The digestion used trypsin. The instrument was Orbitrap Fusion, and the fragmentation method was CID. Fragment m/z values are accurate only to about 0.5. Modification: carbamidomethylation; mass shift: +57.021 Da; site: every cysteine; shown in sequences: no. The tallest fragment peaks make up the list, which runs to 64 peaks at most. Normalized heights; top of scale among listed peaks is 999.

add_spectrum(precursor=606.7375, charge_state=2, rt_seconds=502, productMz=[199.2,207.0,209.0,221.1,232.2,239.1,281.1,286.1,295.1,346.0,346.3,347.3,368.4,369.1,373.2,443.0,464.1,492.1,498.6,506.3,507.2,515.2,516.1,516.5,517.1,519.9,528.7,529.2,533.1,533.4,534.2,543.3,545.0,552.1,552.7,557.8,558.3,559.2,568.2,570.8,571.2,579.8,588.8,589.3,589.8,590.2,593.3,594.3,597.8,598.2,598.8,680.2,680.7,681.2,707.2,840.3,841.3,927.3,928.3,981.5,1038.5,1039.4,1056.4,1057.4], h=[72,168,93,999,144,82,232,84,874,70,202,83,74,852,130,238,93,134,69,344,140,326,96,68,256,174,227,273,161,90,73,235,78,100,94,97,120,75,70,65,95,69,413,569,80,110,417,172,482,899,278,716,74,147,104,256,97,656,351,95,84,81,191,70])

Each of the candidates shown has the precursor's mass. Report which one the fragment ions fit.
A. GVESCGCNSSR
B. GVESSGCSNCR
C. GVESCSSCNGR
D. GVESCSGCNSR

C

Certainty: firm
Assigned peaks: {"y2": 232.2, "b3": 286.1, "y3": 346.3, "b4": 373.2, "y4": 506.3, "y4 iso1": 507.2, "b5-H2O": 515.2, "b5-H2O iso1": 516.1, "y9++": 528.7, "b5": 533.1, "y5": 593.3, "y5 iso1": 594.3, "precursor-H2O++": 598.2, "y6": 680.2, "b7": 707.2, "y7": 840.3, "y7 iso1": 841.3, "y8": 927.3, "y8 iso1": 928.3, "b9": 981.5, "b10": 1038.5, "y9": 1056.4, "y9 iso1": 1057.4}